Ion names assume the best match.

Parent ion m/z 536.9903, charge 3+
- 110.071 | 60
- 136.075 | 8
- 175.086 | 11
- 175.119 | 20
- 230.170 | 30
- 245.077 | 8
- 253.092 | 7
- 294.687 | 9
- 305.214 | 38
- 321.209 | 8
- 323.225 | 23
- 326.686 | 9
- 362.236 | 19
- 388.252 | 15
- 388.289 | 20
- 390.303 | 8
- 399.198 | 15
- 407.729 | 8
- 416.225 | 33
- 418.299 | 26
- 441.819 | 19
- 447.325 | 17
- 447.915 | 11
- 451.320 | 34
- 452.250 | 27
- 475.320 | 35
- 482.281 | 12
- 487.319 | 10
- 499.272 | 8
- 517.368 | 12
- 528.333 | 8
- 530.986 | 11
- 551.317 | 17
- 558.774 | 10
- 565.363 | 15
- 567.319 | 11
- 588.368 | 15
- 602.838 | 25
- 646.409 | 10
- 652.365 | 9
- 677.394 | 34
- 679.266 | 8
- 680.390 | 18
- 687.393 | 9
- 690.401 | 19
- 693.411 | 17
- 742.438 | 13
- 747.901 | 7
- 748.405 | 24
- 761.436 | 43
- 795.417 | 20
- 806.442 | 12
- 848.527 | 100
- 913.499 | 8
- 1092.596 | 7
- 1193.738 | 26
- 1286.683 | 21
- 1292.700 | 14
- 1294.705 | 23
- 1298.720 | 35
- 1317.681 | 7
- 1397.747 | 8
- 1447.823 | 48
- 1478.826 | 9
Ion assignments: y5 (848.53) | b4 (761.44) | tag ion (305.21) | y4 (416.23) | b5 (1193.74) | b1 (418.30) | y1 (175.12) | y4-17 (399.20) | b5-18^2 (588.37) | y6^2 (482.28) | b2 (517.37) | precursor-18^3 (530.99) | b3 (646.41) | a1 (390.30) | y7 (1092.60)
Putative peptide: (tmtpro)-LVEDK(tmtpro)PGSR, probability 99%
Modifications: a TMTpro tag on the N-terminus and a TMTpro tag on K5 | Molecular formula: C58[13C]14H123N15[15N]4O21 | Calculated monoisotopic mass: 1607.9492 Da | Bonds covered: 6 of 8 | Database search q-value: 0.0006 | Neutral mass: 1607.949 Da | Residues the ladder does not order: P6-S8

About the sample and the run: Sample origin: Mus musculus. Sample details: strain: C57BL/6J; genotype: wild type; mixed in run: ages 6, 15, 24 and 30 months. Enzyme: trypsin. Data were collected on Orbitrap Fusion Lumos.